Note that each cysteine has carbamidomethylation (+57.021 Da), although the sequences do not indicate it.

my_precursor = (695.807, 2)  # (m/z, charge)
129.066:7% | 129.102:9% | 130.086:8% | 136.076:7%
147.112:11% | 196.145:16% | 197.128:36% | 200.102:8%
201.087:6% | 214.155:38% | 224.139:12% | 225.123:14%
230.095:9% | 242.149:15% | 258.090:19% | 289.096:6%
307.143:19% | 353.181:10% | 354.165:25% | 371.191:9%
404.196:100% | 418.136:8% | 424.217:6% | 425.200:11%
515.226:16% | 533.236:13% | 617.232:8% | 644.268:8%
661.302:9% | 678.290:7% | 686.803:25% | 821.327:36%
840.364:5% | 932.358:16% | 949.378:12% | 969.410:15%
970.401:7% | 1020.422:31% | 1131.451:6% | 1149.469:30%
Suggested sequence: QLEAQCQEPCK
Confidence: very high, 99%
Elemental formula: C55H91N17O21S2 | Theoretical neutral mass: 1389.6017 Da | Explained intensity: 86% | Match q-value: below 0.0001 | Source protein: Fibrinogen gamma chain (FGG, P02679) | Residues: 156-166 | Measured neutral mass: 1389.599 Da | Peptide ends: one end was not made by the enzyme | Order not fixed by the main ion series: Q1-L2
Assigned peaks:
129.066:7% "none" | 129.102:9% "y1-H2O" | 130.086:8% "y1-NH3" | 136.076:7% "none"
147.112:11% "y1" | 196.145:16% "none" | 197.128:36% "none" | 200.102:8% "int AQ"
201.087:6% "int EA" | 214.155:38% "a2" | 224.139:12% "b2-H2O" | 225.123:14% "b2-NH3"
230.095:9% "int PC-CO" | 242.149:15% "b2" | 258.090:19% "int PC" | 289.096:6% "int QC"
307.143:19% "y2" | 353.181:10% "b3-H2O" | 354.165:25% "b3-NH3" | 371.191:9% "b3"
404.196:100% "y3" | 418.136:8% "int CQE" | 424.217:6% "b4-H2O" | 425.200:11% "b4-NH3"
515.226:16% "y4-H2O" | 533.236:13% "y4" | 617.232:8% "none" | 644.268:8% "y5-NH3"
661.302:9% "y5" | 678.290:7% "none" | 686.803:25% "prec-H2O++" | 821.327:36% "y6"
840.364:5% "b7-H2O" | 932.358:16% "y7-NH3" | 949.378:12% "y7" | 969.410:15% "b8-H2O"
970.401:7% "none" | 1020.422:31% "y8" | 1131.451:6% "y9-H2O" | 1149.469:30% "y9"

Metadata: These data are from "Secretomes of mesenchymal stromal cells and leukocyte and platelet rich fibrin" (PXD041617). Species of origin: Homo sapiens. Experimental condition: material: L-PRF conditioned medium; extract: conditioned medium, 3 kDa ultrafiltration. Digest: trypsin. Measured on LTQ Orbitrap Elite (HCD).